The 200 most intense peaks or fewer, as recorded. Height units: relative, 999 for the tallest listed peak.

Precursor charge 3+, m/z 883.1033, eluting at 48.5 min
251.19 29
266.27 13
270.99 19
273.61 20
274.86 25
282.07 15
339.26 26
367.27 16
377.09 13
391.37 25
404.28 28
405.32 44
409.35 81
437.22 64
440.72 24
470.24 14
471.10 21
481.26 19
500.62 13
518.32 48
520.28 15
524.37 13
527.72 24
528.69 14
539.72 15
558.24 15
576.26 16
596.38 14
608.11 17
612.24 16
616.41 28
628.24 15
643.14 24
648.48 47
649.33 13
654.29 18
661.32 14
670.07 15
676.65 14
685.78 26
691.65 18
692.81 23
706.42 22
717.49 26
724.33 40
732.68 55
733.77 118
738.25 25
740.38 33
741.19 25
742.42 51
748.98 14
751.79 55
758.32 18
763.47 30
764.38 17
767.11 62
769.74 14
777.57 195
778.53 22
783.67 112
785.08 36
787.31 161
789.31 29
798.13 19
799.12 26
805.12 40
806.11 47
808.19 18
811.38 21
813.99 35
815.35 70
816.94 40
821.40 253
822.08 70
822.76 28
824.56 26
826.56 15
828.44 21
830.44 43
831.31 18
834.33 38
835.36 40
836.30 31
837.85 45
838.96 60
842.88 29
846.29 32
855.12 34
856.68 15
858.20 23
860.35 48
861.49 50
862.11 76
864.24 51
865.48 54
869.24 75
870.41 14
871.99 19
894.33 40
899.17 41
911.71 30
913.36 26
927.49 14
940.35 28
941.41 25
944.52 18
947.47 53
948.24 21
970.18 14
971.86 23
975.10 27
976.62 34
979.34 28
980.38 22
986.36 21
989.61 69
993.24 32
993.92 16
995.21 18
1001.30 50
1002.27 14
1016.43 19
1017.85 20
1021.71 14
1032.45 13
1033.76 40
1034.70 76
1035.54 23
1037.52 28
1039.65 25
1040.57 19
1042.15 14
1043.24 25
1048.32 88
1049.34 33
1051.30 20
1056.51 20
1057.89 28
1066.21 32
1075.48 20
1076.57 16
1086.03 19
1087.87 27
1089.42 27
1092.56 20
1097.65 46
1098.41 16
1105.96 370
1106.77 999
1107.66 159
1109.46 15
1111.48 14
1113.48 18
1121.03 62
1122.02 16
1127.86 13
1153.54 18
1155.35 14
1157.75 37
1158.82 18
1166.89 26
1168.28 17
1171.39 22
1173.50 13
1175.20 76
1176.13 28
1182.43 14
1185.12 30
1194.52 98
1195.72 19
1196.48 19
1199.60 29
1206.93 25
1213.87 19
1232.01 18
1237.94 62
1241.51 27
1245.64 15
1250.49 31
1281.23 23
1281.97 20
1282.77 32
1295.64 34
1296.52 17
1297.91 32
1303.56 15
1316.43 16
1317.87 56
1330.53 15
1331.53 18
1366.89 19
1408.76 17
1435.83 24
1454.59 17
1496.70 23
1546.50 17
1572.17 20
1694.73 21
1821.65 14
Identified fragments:
404.28 y(3)
616.41 y(5)
787.31 y(7)
947.47 y(8)
1194.52 y(10)
1295.64 y(11)
1105.96 y(19)^2
783.67 y(20)^3
821.40 y(21)^3
437.22 b(4)
811.38 b(7)
1048.32 y(18)-18^2
777.57 y(20)-18^3
409.35 a(4)
1195.72 y(10)+i
1296.52 y(11)+i
Possible peptides:
1) ADIHPNYVEIEATC[+57.0215]SC[+57.0215]GNVIKTR (prob. 99%)
PTMs: carbamidomethylation on C14 and carbamidomethylation on C16; Precursor error: +13.2 ppm; Bond coverage: 10 of 22; Residues whose order the peaks leave open: A1-D2, P5-Y7, V8-A12, C14-S15, G17-N18, V19-I20, K21-R23

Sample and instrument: Recorded for this sample: organism: Azotobacter chroococcum; strain: NCIMB 8003; material: cells. Digestion protease: trypsin. Tandem mass spectra were obtained on Orbitrap Fusion by means of CID fragmentation. Low-resolution MS/MS; allow 0.5 m/z on fragment masses.